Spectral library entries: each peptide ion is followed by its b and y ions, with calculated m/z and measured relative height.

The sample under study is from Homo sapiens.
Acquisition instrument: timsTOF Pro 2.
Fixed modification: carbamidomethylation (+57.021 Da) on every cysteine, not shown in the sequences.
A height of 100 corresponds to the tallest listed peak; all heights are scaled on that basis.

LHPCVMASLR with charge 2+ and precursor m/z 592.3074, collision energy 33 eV
(251.150,100) "b2+", (577.313,28) "y5+", (676.381,31) "y6+", (836.412,52) "y7+",
(933.464,73) "y8+"

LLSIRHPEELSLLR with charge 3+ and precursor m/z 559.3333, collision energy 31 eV
(314.207,50) "b3+", (473.777,11) "b8++", (478.774,59) "y8++", (488.319,50) "y4+",
(538.298,67) "b9++", (547.304,59) "y9++", (583.393,60) "b5+", (594.840,50) "b10++",
(601.403,38) "y5+", (625.354,41) "y10++", (638.356,48) "b11++", (681.896,59) "y11++",
(720.452,67) "b6+", (725.412,100) "y12++", (730.446,39) "y6+", (781.954,53) "y13++",
(859.488,44) "y7+", (956.541,11) "y8+", (1075.589,59) "b9+", (1093.600,12) "y9+",
(1188.674,51) "b10+"

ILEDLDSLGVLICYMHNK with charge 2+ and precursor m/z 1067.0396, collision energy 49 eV
(398.215,100) "y3+", (471.245,62) "b4+", (529.255,31) "y4+", (584.329,79) "b5+",
(692.318,85) "y5+", (699.356,57) "b6+", (786.388,41) "b7+", (852.349,26) "y6+",
(899.472,31) "b8+", (956.494,14) "b9+", (965.433,68) "y7+", (1055.562,63) "b10+",
(1078.517,55) "y8+", (1168.646,39) "b11+", (1177.586,13) "y9+", (1234.607,14) "y10+",
(1281.730,13) "b12+", (1347.691,26) "y11+", (1434.723,36) "y12+"

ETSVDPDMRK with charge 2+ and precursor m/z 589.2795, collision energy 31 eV
(318.130,11) "b3+", (434.254,63) "y3+", (646.334,12) "y5+", (761.361,100) "y6+",
(860.429,50) "y7+", (947.461,12) "y8+"

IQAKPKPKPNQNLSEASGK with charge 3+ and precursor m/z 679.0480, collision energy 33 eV
(242.150,39) "b2+", (291.166,40) "y3+", (313.187,56) "b3+", (441.282,28) "b4+",
(446.292,100) "b8++", (491.246,17) "y5+", (551.840,7) "b10++", (572.783,90) "y11++",
(578.278,7) "y6+", (636.831,18) "y12++", (666.430,7) "b6+", (685.357,67) "y13++",
(691.362,26) "y7+", (772.949,33) "b14++", (797.931,34) "y15++", (805.405,24) "y8+",
(891.577,30) "b8+", (897.497,41) "y17++", (945.016,29) "b18++", (1047.506,15) "y10+",
(1144.559,21) "y11+", (1369.707,16) "y13+"

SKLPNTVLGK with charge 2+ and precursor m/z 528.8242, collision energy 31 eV
(204.134,16) "y2+", (216.134,10) "b2+", (317.218,37) "y3+", (329.218,63) "b3+",
(416.287,13) "y4+", (517.334,13) "y5+", (540.314,15) "b5+", (631.377,16) "y6+",
(641.362,12) "b6+", (728.430,100) "y7+", (740.430,3) "b7+", (841.514,11) "y8+",
(853.514,6) "b8+", (910.536,10) "b9+", (969.609,2) "y9+"

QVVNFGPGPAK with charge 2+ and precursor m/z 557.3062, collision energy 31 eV
(315.203,57) "y3+", (372.224,100) "y4+", (441.246,23) "b4+", (469.277,12) "y5+",
(526.298,28) "y6+", (588.314,23) "b5+", (673.367,59) "y7+", (787.410,52) "y8+",
(886.478,71) "y9+", (985.547,27) "y10+"

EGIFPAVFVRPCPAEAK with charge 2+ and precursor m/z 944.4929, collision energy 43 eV
(187.071,76) "b2+", (218.150,71) "y2+", (300.155,100) "b3+", (447.224,47) "b4+",
(515.282,10) "y5+", (544.277,11) "b5+", (615.314,25) "b6+", (714.382,73) "b7+",
(772.366,39) "y7+", (928.467,45) "y8+", (960.519,26) "b9+", (1027.535,11) "y9+",
(1116.620,26) "b10+", (1174.604,35) "y10+", (1273.672,29) "y11+", (1344.709,22) "y12+",
(1373.703,11) "b12+", (1441.762,65) "y13+", (1670.836,20) "b15+"

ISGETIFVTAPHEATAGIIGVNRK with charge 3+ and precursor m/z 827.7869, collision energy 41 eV
(258.145,41) "b3+", (387.187,36) "b4+", (417.257,62) "y3+", (488.235,88) "b5+",
(514.814,51) "y10++", (516.325,17) "y4+", (573.347,97) "y5+", (601.319,24) "b6+",
(614.854,8) "y12++", (683.383,72) "y13++", (686.431,48) "y6+", (727.370,35) "b14++",
(731.910,92) "y14++", (748.388,27) "b7+", (767.428,64) "y15++", (799.515,38) "y7+",
(817.952,100) "y16++", (841.923,18) "b17++", (847.456,33) "b8+", (856.536,75) "y8+",
(867.487,41) "y17++", (927.573,14) "y9+", (941.021,99) "y18++", (997.563,64) "y19++",
(1028.621,85) "y10+", (1048.087,61) "y20++", (1099.658,30) "y11+", (1112.608,44) "y21++",
(1141.119,25) "y22++", (1184.635,41) "y23++", (1228.701,16) "y12+", (1365.760,41) "y13+",
(1462.812,41) "y14+", (1533.850,25) "y15+", (1634.897,32) "y16+"

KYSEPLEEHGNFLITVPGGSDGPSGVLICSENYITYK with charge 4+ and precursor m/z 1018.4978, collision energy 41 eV
(292.166,25) "b2+", (310.176,42) "y2+", (411.224,25) "y3+", (508.240,55) "b4+",
(524.308,47) "y4+", (589.263,11) "y9++", (642.796,13) "b11++", (645.805,28) "y10++",
(687.371,36) "y5+", (702.347,58) "y11++", (772.873,100) "b13++", (801.414,71) "y6+",
(829.415,42) "b14++", (872.435,40) "y15++", (879.938,28) "b15++", (929.473,57) "b16++",
(930.457,28) "y7+", (1017.489,25) "y8+", (1035.021,27) "b19++", (1164.561,11) "b22++",
(1177.519,11) "y9+", (1207.581,54) "y23++", (1256.603,12) "b24++", (1284.585,12) "b11+",
(1285.114,17) "b25++", (1290.604,40) "y10+", (1334.648,25) "b26++", (1391.190,43) "b27++",
(1403.688,67) "y11+", (1544.738,48) "b13+"